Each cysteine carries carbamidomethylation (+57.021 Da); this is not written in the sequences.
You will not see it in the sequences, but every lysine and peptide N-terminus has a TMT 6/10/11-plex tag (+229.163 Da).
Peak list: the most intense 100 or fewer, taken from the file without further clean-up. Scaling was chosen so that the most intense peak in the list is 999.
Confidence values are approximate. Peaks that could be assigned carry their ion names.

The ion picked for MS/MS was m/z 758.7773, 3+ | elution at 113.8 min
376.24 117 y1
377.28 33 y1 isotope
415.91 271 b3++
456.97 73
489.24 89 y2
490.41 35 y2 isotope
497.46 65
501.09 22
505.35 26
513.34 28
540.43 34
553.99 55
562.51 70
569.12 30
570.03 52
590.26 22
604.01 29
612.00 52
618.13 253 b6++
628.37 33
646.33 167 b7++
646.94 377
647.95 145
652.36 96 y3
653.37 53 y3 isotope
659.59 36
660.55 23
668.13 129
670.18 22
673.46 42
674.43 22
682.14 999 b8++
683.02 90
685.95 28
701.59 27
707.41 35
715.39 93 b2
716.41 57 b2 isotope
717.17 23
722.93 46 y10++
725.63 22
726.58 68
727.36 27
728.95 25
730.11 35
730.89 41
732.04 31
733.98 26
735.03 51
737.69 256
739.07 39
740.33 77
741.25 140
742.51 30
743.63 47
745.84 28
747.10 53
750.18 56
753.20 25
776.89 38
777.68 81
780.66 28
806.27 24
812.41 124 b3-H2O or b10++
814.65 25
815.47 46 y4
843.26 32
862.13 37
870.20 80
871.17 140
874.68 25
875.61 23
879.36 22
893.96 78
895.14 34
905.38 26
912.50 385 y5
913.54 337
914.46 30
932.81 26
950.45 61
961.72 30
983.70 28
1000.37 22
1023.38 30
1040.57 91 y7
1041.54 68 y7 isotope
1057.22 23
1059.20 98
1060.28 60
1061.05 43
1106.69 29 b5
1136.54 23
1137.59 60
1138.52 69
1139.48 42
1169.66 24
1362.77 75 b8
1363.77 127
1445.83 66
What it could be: {"KQDYLQGAPYYLK": "near certain"}
Modifications: only the fixed ones | Theoretical neutral mass: 2273.3028 Da | Explained intensity: 41% | Bonds covered: 10 of 12 | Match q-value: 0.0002 | Taxon: Homo sapiens | Order not fixed by the main ion series: K1-Q2, Y4-L5

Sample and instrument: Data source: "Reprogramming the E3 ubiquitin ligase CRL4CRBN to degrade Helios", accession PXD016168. Derived from Homo sapiens. Experimental condition: run type: fraction series; strain: Jurkat; material: cells; health: T-cell acute lymphoblastic leukemia cell line; time: 4 hours; tmt channels: vehicle (DMSO) x3, ALV1 1 µM, ALV2 1 µM; fraction: 1. Proteolysis was carried out with trypsin. Fragmentation was carried out by CID, with Orbitrap Fusion Lumos as the instrument. Fragment tolerance: 0.5 m/z.